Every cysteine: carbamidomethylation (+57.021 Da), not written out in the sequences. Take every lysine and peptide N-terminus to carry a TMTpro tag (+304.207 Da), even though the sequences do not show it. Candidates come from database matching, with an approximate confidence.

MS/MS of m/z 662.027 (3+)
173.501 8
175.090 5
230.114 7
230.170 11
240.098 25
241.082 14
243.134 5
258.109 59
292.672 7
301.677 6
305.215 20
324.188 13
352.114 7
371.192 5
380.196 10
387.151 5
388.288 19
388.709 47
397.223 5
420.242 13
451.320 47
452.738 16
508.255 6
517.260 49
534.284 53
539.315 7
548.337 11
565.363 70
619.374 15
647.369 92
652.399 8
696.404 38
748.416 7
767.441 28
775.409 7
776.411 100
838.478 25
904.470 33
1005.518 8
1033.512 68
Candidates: {"DNLEQEIAAMNK": 0.99}
Calculated mass: 1983.0592 Da | Explained intensity: 80% | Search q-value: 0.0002 | From protein: Mitofusin-2 (Mfn2, Q8R500) | Residues: 708-719 | Organism: Rattus norvegicus | Observed mass: 1983.059 Da | Order not shown by the fragments: none
Fragment ions: int EQ-CO = 230.11, int EQ-H2O = 240.10, int LE = 243.13, int EQ = 258.11, whole tag = 305.22, int LEQ = 371.19, int EQE = 387.15, b1 = 420.24, y1 = 451.32, b2-NH3 = 517.26, b2 = 534.28, y2-NH3 = 548.34, y2 = 565.36, a3 = 619.37, b3 = 647.37, y3 = 696.40, a4 = 748.42, y4 = 767.44, b4 = 776.41, y5 = 838.48, b5 = 904.47, a6 = 1005.52, b6 = 1033.51

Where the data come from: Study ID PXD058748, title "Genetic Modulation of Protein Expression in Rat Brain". The biological source of the sample is Rattus norvegicus. Conditions of this sample: material: whole brain. The digest was prepared with trypsin. MS2 spectra: HCD, acquired on Orbitrap Fusion.